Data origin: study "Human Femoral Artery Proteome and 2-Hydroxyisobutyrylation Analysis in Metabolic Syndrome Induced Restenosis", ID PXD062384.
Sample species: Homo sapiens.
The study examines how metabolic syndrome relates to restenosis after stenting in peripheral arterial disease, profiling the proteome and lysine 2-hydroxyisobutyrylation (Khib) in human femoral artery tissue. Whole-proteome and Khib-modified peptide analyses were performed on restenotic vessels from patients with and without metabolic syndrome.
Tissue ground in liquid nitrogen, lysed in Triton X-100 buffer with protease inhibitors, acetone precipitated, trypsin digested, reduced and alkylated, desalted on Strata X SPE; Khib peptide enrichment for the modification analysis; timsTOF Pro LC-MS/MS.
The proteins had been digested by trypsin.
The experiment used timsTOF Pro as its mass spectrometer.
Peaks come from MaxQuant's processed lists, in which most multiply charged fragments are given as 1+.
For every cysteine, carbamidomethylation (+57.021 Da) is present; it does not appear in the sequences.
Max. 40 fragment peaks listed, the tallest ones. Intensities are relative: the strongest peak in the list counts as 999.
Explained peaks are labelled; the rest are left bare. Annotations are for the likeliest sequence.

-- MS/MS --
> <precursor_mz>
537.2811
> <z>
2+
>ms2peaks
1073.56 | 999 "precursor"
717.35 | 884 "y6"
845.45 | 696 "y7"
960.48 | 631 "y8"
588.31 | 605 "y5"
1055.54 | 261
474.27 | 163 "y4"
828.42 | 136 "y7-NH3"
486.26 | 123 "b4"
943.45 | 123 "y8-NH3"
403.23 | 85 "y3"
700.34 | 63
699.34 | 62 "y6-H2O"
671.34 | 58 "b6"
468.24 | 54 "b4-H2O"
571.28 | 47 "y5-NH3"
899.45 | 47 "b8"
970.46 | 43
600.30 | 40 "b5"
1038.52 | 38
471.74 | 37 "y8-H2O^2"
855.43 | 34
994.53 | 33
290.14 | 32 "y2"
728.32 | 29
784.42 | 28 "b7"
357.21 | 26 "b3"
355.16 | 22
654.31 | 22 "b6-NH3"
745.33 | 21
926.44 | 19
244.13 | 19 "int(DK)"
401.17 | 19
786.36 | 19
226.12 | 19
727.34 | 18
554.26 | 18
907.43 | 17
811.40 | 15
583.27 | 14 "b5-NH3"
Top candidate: LDKENALDR
Probability: 60%
Other possibilities: LDKENAIDR - 40%
Leucine and isoleucine cannot be told apart here.
Precursor neutral mass: 1072.548 Da